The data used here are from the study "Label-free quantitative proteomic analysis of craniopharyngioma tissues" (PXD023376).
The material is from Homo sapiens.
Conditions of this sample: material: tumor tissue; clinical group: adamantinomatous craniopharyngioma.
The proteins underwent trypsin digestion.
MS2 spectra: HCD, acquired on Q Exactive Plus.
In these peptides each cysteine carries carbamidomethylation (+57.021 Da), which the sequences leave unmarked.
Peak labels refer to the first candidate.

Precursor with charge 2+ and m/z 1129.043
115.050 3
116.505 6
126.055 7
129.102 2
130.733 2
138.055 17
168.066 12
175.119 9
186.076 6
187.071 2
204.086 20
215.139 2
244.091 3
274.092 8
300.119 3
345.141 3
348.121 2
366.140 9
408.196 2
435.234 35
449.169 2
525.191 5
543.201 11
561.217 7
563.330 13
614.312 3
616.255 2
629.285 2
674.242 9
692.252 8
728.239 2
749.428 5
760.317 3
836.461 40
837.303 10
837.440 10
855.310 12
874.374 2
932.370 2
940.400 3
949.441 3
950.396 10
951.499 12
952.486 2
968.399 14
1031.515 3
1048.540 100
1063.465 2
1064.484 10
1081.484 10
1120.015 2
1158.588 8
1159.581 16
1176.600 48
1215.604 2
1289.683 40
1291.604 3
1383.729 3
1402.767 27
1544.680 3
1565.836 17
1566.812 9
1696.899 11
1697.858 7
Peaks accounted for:
| m/z | ion |
|---|---|
| 175.119 | y(1) |
| 435.234 | y(3) |
| 563.330 | y(4) |
| 749.428 | y(6) |
| 836.461 | y(7) |
| 951.499 | y(8) |
| 1048.540 | y(9) |
| 1176.600 | y(10) |
| 1289.683 | y(11) |
| 1402.767 | y(12) |
| 1565.836 | y(13) |
| 115.050 | b(2) |
| 244.091 | b(3) |
| 345.141 | b(4) |
| 561.217 | b(6) |
| 692.252 | b(7) |
| 855.310 | b(8) |
| 968.399 | b(9) |
| 1081.484 | b(10) |
| 1031.515 | y(9)-NH3 |
| 1158.588 | y(10)-H2O |
| 1159.581 | y(10)-NH3 |
| 543.201 | b(6)-H2O |
| 674.242 | b(7)-H2O |
| 837.303 | b(8)-H2O |
| 950.396 | b(9)-H2O |
| 1063.465 | b(10)-H2O |
| 187.071 | int(GE) |
| 300.119 | int(PDS) |
| 348.121 | int(SEM) |
| 408.196 | int(MYL) |
| 449.169 | int(TSEM) |
| 614.312 | int(PDSSVK) |
Best candidate: GGETSEMYLIQPDSSVKPYR (99%)
Mods: none
Theoretical neutral mass: 2256.0732 Da
Explained intensity: 74%
Backbone bonds with an ion: 15 of 19
Protein's organism: Homo sapiens
Measured neutral mass: 2256.071 Da
Residues the ladder does not order: S5-E6, S15-V16, P18-Y19